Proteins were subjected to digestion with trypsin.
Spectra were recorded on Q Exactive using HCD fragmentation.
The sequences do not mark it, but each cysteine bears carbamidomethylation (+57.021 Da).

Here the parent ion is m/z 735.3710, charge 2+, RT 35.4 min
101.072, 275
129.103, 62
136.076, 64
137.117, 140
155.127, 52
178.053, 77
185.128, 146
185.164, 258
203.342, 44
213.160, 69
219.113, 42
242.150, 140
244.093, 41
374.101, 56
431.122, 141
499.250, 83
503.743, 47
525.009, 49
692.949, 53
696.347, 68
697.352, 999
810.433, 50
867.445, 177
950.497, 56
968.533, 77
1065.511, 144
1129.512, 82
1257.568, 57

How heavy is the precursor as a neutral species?
That works out to 1468.727 Da: (m/z − 1.00728) × 2.

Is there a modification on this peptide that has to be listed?
Yes. What should be reported: oxidation on M5 and a heavy SILAC label on R14.

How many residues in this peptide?
Peptide length = 14 residues.

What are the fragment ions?
185.13 y1 +R(+10), 242.15 y2 +G, 499.25 y5 +GAE, 697.35 y7 +PT, 810.43 y8 +L, 867.45 y9 +G, 1129.51 y11 +DM(ox), 1257.57 y12 +Q, 213.16 b2 +VL, 950.50 y10-CH4SO, 185.16 a2, 244.09 internal-QD, 101.07 immonium Q

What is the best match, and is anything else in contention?
VLQDM(ox)GLPTGAEGR(+10) [0.99]

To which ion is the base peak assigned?
mz=697.352; ion=y7; description=the last 7 residues (PTGAEGR), charge 1+

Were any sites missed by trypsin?
The peptide contains none.

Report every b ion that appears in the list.
b2.

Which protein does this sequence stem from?
Interleukin enhancer-binding factor 3 (ILF3, Q12906, Homo sapiens), residues 461 to 474.